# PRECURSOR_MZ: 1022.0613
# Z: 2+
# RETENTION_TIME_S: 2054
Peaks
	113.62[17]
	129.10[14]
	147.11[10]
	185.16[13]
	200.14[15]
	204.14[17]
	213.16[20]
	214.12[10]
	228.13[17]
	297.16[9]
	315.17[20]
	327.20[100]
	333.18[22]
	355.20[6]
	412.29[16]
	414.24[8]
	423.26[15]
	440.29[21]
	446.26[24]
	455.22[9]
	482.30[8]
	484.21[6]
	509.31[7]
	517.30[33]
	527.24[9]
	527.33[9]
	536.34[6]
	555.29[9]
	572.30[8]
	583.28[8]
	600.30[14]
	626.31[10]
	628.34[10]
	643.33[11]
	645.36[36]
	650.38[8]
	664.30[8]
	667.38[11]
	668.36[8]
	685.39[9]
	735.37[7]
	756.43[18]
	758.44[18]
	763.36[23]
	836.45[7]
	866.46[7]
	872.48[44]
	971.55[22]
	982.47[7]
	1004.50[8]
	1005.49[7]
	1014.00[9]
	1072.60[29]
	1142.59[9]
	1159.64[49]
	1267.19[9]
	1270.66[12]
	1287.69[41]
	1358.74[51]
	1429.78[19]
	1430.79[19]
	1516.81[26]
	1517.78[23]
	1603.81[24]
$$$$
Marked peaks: y1+ 147.11 | y2+ 204.14 | y3+ 333.18 | y4+ 446.26 | y5+ 517.30 | y6+ 645.36 | y7+ 758.44 | y8+ 872.48 | y9+ 971.55 | y10+ 1072.60 | y11+ 1159.64 | y12+ 1287.69 | y13+ 1358.74 | y14+ 1429.78 | y15+ 1516.81 | y16+ 1603.81 | b2+ 213.16 | b3+ 327.20 | b4+ 440.29 | b5+ 527.33 | b7+ 685.39 | b8+ 756.43 | y1-H2O+ 129.10 | y3-H2O+ 315.17 | y12-NH3+ 1270.66 | b4-NH3+ 423.26 | b5-H2O+ 509.31 | b7-H2O+ 667.38 | b7-NH3+ 668.36 | b9-H2O+ 866.46 | a2+ 185.16 | a4+ 412.29 | NL-CO internal 200.14 | VN internal 214.12 | NL internal 228.13 | VNLS internal 414.24 | y14+ iso1 1430.79
Suggested sequence: IVNLSSAAQSTVNIQALEGK
Match probability: 99%
Mods: none
Monoisotopic mass: 2042.1008 Da
Mass error: +3.6 ppm
Taxon: Cellulophaga lytica
Measured neutral mass: 2042.108 Da
Order taken from the database: I1-V2

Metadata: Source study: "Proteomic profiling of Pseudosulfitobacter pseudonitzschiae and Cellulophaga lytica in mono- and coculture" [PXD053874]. Species listed for the study: Cellulophaga lytica and Pseudosulfitobacter pseudonitzschiae. Sample details: material: cells from agar colonies; medium: RMAR agar (1.2% agar). The sample was digested using trypsin. Instrument = Orbitrap Exploris 480; fragmentation = HCD.